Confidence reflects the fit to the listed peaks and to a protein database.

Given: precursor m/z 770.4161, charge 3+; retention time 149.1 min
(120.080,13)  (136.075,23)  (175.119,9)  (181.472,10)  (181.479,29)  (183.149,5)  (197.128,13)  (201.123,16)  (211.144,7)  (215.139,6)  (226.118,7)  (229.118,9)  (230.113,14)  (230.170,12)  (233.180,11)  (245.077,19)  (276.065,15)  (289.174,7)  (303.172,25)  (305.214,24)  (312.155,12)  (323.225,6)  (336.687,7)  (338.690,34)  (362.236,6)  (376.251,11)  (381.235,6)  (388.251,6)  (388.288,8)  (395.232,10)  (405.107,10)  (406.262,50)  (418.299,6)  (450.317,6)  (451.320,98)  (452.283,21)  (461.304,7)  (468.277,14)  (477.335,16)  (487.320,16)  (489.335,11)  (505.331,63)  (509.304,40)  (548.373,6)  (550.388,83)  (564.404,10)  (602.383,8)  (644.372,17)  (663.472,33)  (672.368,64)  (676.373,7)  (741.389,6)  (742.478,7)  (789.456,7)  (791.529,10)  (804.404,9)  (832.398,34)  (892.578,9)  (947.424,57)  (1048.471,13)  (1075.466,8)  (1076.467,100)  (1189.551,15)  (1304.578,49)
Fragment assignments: y1 451.320, y2 550.388, y3 663.472, y4 791.529, y5 892.578, b1 452.283, b2 509.304, b3 672.368, b4 832.398, b5 947.424, b6 1076.467, b7 1189.551, b8 1304.578, a3 644.372, a4 804.404, a6 1048.471, int LT-H2O 197.128, int ID-CO 201.123, int LT 215.139, int ID 229.118, int TQ 230.113, int DE 245.077, int C[Carbamidomethyl]D 276.065, int C[Carbamidomethyl]DE 405.107, immonium F 120.080, immonium Y 136.075, cleaved tag 305.214
Shortlist:
- [TMTpro]-FGYC[Carbamidomethyl]DEIDLTQLVK[TMTpro] - 99%
Mods: a TMTpro tag on the N-terminus, carbamidomethylation on C4 and a TMTpro tag on K14
Chemical formula: C92[13C]14H167N19[15N]4O31S
Error: -0.2 ppm
Bonds covered: 13 of 13
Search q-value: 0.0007
Taxon: Mus musculus
Observed mass: 2308.226 Da

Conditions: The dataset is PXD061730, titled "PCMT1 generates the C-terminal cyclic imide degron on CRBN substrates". Species in the dataset: Homo sapiens and Mus musculus. Sample conditions: run type: fraction series; material: hippocampus; tmt channels: wild type and Crbn knockout mice (4 each); fraction: 14. The digestion used trypsin. Data were collected with HCD fragmentation on Orbitrap Eclipse.